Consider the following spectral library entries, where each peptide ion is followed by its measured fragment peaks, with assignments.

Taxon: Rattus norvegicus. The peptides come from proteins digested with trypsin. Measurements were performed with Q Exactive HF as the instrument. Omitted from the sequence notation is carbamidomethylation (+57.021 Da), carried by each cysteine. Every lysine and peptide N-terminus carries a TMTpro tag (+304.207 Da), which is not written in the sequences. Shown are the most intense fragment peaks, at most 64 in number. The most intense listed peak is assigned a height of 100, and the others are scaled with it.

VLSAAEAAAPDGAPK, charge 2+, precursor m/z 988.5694
110.071 2
138.055 7
168.065 2
186.076 2
204.087 4
230.170 9
232.177 2
233.180 4
270.108 2 PDG internal
305.215 11 cleaved tag
323.225 4
341.145 2 APDG internal
376.288 11 a1
388.236 2
388.288 4
404.283 35 b1
451.320 7 y1
483.219 2
517.367 20 b2
547.370 2
548.373 100 y2
576.405 1 a3
586.388 2 b3-H2O
604.399 17 b3
619.410 7 y3
647.441 3 a4
657.424 5 b4-H2O
675.436 15 b4
676.432 39 y4
718.479 2 a5
728.377 5
733.392 2
746.473 21 b5
791.459 3 y5
847.520 4 a6
870.502 3 y6-H2O
875.516 39 b6
888.511 72 y6
918.558 2 a7
946.553 42 b7
957.030 2
959.548 21 y7
966.500 3
1017.590 53 b8
1030.585 10 y8
1060.634 2 a9
1070.618 2 b9-H2O
1088.628 57 b9
1101.624 9 y9
1144.581 2
1230.665 4 y10
1274.653 1
1301.708 14 y11
1357.732 4 b12
1372.741 3 y12
1400.773 2 a13
1428.766 10 b13
1459.773 4 y13
1572.856 5 y14
1671.923 1
1815.998 12
1820.010 22
1958.121 5
1976.133 51 prec
Confidence: almost certain

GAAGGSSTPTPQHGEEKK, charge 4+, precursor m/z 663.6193
110.071 11 immonium H
171.076 3
171.113 5 TP-CO internal
199.108 4 TP internal
226.119 5 PQ internal
230.170 6
233.180 3
305.215 5 cleaved tag
323.225 10
388.288 4
433.273 5 b2
451.320 15 y1
504.310 11 b3
522.357 5
561.332 14 b4
580.363 5
618.353 17 b5
657.339 8
677.390 5 a6
687.374 6 b6-H2O
705.386 14 b6
712.307 4
740.396 4 y16+++
756.396 5
774.406 17 b7-H2O
792.417 16 b7
797.414 12
799.340 4
849.433 4
857.443 5
865.469 6 a8
875.453 17 b8-H2O
883.621 4 y2
893.464 27 b8
965.504 6
1012.666 4 y3
1042.607 9
1091.565 10 b10
1174.650 5
1179.666 6
1198.728 38 y5
1316.676 3 b12
1317.225 6
1335.787 59 y6
1399.760 11
1404.777 20
1445.825 5 y7-H2O
1463.847 4 y7
1473.831 8
1525.862 8
1542.886 4 y8-H2O
1560.899 100 y8
1602.878 7
1671.932 10
1740.988 5 y10-H2O
1759.000 33 y10
1860.041 4 y11
2330.183 3
2339.213 13
2478.316 8
2490.317 12
2495.332 31
2615.433 3
2651.456 18 prec
Confidence: almost certain

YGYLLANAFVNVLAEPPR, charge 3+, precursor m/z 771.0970
110.071 2
120.081 14 immonium F
136.076 6 immonium Y
158.092 3 y1-NH3
175.119 10 y1
185.128 2 LA internal
186.087 7 AN internal
186.124 3 VN-CO internal
212.139 2
214.119 5 VN internal
219.149 2 FV-CO internal
230.170 2
247.144 2 FV internal
255.145 4 y2-NH3
257.125 3 ANA internal
272.172 2 y2
299.171 4 LAN internal
305.214 2 cleaved tag
309.192 2
313.187 2 VNV internal
327.203 2 NVL internal
333.157 3 NAF internal
348.257 2
351.214 2 y3-H2O
352.198 11 y3-NH3
359.172 3
361.187 2 FVN internal
369.225 46 y3
451.320 5
468.278 4 b1
472.256 2
498.267 6 y4
525.299 7 b2
569.304 14 y5
650.331 2
660.367 6 a3
682.388 27 y6
688.363 46 b3
693.369 2
763.415 3
773.453 5 a4
781.457 10 y7
800.445 3
801.447 100 b4
876.499 3
878.472 3 y8-NH3
886.539 2 a5
895.500 35 y8
906.466 3
914.531 52 b5
985.568 34 b6
994.568 26 y9
1005.536 2
1099.611 13 b7
1141.637 23 y10
1170.648 63 b8
1212.674 7 y11
1272.695 2
1300.685 2 b9-NH3
1309.690 2 y12-NH3
1317.719 6 b9
1326.717 11 y12
1397.755 5 y13
1629.896 6 b12
Confidence: almost certain

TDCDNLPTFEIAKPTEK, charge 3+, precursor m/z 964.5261
120.081 3 immonium F
138.055 6
204.087 4
230.170 11
232.177 2
233.180 7
305.215 14 cleaved tag
323.225 3
388.288 12
406.262 5 b1
451.320 12 y1
475.219 8 PTFE internal
504.347 4 AK internal
521.289 12 b2
580.363 5 y2
588.303 3 PTFEI internal
618.329 3
681.321 3 b3
681.411 5 y3
760.452 4 y4-H2O
777.461 3
778.464 100 y4
796.347 21 b4
865.483 3
882.394 3 a5
910.390 38 b5
995.479 17 a6
1023.474 70 b6
1049.629 5
1054.645 7
1063.648 2
1091.644 16
1120.667 4
1126.686 5
1203.561 3 b8-H2O
1210.766 23 y5
1221.577 5 b8
1233.749 2
1238.765 3
1281.804 21 y6
1394.887 12 y7
1497.687 12 b10
1523.932 6 y8
1610.768 7 b11
1671.001 4 y9
1681.808 8 b12
1698.834 5
1707.969 7
1712.976 10
1869.100 26 y11
1952.975 4
1957.987 4
2086.116 10 a13
2096.074 3
2114.110 39 b13
2371.281 2 y15
2587.358 3
2661.400 7
2712.417 6
2717.427 9
2730.428 32
2734.447 47
2873.550 8
2891.566 80 prec
Confidence: almost certain

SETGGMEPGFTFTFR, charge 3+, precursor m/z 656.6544
110.071 15
120.081 25 immonium F
136.076 10
155.082 12
175.119 12 y1
186.087 5
230.170 6
274.093 5
305.215 10 cleaved tag
323.225 11
348.257 9
392.247 6 b1
418.299 8
451.320 20
487.253 6
519.346 7
521.288 8 b2
571.307 8
583.322 8
590.363 9
592.269 6
592.329 6
604.327 6 b3-H2O
622.338 6 b3
632.431 13
660.405 6
662.351 5
671.351 6 y5
672.354 18
679.358 10 b4
689.432 11
696.409 13
731.442 7
736.380 100 b5
761.474 17
782.401 5
809.494 6
819.422 14
839.399 7
841.427 6
867.420 5 b6
868.422 7
869.424 18
875.442 7 y7
876.445 12
877.446 23
885.517 7
889.532 8
911.444 14
929.472 5
946.554 5
955.478 7
972.494 13 y8
973.498 32
974.500 79
998.468 25
1073.612 6
1085.529 6
1102.536 6
1206.736 15
1314.767 17
1334.817 7
1516.909 8
1674.957 7
Confidence: almost certain